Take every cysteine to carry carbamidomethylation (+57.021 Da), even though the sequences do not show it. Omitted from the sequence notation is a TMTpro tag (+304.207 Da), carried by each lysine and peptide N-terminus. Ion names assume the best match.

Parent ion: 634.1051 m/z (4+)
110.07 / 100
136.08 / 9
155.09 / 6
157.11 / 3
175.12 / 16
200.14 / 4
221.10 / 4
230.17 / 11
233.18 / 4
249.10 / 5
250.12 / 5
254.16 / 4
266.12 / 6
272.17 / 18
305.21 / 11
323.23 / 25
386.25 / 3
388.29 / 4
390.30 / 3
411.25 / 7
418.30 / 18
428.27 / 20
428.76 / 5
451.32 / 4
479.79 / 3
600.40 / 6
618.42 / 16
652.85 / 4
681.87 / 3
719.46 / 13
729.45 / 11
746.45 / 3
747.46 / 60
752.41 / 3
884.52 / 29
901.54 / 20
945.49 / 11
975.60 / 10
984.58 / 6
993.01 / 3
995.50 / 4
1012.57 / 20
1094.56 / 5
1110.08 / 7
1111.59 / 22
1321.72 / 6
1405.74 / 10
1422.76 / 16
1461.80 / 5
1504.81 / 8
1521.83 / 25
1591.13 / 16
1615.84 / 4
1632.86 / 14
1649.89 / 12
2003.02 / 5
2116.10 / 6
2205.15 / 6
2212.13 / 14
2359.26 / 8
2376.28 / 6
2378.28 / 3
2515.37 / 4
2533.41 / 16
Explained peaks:
m/z 110.07: imm(H)
m/z 157.11: y1-H2O
m/z 175.12: y1
m/z 254.16: y2-H2O
m/z 266.12: internal-HQ
m/z 272.17: y2
m/z 305.21: cleaved tag
m/z 390.30: a1
m/z 411.25: y3-NH3
m/z 418.30: b1
m/z 428.27: y3
m/z 479.79: y5-NH3^2+
m/z 600.40: b3-H2O
m/z 618.42: b3
m/z 652.85: y9-NH3^2+
m/z 719.46: a4
m/z 729.45: b4-H2O
m/z 747.46: b4
m/z 752.41: y11-H2O^2+
m/z 884.52: b5
m/z 975.60: y5
m/z 984.58: a6
m/z 993.01: y15-H2O^2+
m/z 1012.57: b6
m/z 1321.72: y9
m/z 1405.74: y10-NH3
m/z 1422.76: y10
m/z 1504.81: y11-NH3
m/z 1521.83: y11
m/z 1632.86: y12-NH3
m/z 1649.89: y12
m/z 2003.02: y15
m/z 2116.10: y16
m/z 2533.41: precursor
Possible sequences:
1) LLSEHQVTSSGDKDRPR (very high)
Modified residues: only the fixed ones | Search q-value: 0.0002 | Source protein: Tyrosine-protein kinase (Abl2, F1M0N1) | Location: 940-956 | Protein's organism: Rattus norvegicus | Residues whose order the peaks leave open: S9-D12, K13-D14

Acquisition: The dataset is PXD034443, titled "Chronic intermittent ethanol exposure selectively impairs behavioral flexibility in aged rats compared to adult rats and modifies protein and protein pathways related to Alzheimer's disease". The sample was sourced from Rattus norvegicus. The sample: material: hippocampus; time: young adult (8 weeks old at start); tmt mix: ethanol gavage and water gavage rats; fraction: 5. Enzyme: trypsin. Instrument for these spectra: Q Exactive HF.